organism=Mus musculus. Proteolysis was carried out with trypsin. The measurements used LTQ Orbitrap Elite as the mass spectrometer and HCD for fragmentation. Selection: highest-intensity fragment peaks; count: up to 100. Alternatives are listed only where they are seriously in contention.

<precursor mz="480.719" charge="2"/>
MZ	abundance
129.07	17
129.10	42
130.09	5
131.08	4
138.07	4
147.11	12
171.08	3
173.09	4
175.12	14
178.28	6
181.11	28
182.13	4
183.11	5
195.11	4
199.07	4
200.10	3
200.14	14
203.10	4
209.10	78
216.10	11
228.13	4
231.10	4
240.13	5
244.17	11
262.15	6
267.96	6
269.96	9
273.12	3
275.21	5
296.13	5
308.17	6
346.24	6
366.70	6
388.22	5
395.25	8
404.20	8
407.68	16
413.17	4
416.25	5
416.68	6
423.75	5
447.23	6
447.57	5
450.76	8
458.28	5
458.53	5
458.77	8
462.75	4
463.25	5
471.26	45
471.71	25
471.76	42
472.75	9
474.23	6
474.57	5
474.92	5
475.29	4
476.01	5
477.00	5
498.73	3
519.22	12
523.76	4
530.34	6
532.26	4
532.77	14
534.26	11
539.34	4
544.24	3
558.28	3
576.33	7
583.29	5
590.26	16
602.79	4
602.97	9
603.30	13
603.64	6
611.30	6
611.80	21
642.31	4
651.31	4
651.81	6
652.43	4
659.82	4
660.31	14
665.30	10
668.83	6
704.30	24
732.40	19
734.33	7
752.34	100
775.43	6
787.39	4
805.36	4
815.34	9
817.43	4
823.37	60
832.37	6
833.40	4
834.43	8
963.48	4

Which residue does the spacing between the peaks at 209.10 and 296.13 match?
The peaks are 87.03 apart, matching serine (S) with residue mass 87.03.

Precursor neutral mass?
Multiplying (m/z − 1.00728) by 2 gives a neutral mass of 959.423 Da.

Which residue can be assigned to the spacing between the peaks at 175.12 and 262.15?
The gap comes to 87.03. The residue that fits is serine (S), residue mass 87.03.

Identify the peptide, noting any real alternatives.
- HASMSANSR, 0.99

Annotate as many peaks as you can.
175.12  y(1)
181.11  a(2)
209.10  b(2)
262.15  y(2)
296.13  b(3)
447.23  y(4)
471.71  precursor-H2O(2+)
534.26  y(5)
665.30  y(6)
734.33  y(7)-H2O
752.34  y(7)
805.36  y(8)-H2O
823.37  y(8)
Likely also present: TNGTTEEQTEAKK, charge 3, m/z 479.57; its peaks: y(1) 147.11, b(2) 216.10, b(3) 273.12, y(2) 275.21, y(3) 346.24, y(4) 475.29, y(5) 576.33